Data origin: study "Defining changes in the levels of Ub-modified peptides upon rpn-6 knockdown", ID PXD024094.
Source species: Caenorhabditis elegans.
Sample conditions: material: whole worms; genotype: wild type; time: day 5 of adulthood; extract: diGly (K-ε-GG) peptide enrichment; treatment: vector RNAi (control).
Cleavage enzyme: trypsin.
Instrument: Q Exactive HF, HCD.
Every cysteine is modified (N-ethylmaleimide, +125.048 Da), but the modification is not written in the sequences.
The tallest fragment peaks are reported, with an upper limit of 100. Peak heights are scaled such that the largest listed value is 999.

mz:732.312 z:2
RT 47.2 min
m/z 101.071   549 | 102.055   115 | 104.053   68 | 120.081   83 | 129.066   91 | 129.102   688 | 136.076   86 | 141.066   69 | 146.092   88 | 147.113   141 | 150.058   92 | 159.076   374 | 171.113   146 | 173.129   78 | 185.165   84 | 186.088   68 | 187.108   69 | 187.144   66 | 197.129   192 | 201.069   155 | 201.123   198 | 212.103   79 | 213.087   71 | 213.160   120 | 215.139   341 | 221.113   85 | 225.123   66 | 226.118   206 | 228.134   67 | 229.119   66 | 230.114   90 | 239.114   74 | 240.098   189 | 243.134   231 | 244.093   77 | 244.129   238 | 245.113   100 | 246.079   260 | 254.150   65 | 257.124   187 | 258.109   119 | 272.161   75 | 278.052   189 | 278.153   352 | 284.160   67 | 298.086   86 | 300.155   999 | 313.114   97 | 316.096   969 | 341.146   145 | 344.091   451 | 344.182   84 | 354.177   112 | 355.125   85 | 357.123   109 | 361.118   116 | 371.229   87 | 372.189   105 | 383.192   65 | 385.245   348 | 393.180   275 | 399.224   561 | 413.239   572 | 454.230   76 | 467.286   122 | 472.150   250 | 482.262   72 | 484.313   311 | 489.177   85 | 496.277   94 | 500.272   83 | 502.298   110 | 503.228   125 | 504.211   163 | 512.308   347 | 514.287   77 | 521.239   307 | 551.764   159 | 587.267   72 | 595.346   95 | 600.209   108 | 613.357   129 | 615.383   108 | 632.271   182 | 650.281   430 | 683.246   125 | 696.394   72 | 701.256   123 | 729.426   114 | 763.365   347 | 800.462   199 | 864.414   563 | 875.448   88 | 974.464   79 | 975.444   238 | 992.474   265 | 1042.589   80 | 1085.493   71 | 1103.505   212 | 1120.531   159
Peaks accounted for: immonium Q (101.071) | immonium E (102.055) | immonium M (104.053) | y1 (150.058) | y2 (278.153) | a2 (316.096) | b2 (344.091) | internal TLE (344.182) | internal QDK (372.189) | y3 (393.180) | b3 (472.150) | y4-H2O (503.228) | y4-NH3 (504.211) | y4 (521.239) | y9-H2O++ (551.764) | b4 (600.209) | y5-H2O (632.271) | y5 (650.281) | b5-H2O (683.246) | b5 (701.256) | y6 (763.365) | y7 (864.414) | y8-H2O (974.464) | y8-NH3 (975.444) | y8 (992.474) | y9-NH3 (1103.505) | y9 (1120.531)
Candidate sequences:
* DCQQTLEQDKM (prob. 0.99)
PTMs: only the fixed ones; Calculated monoisotopic mass: 1462.6068 Da; Share of listed intensity explained: 37%; Protein: Vitellogenin-6 (vit-6, P18948); Protein positions: 234-244; Species: Caenorhabditis elegans; Measured neutral mass: 1462.609 Da; Specificity: one end was not made by the enzyme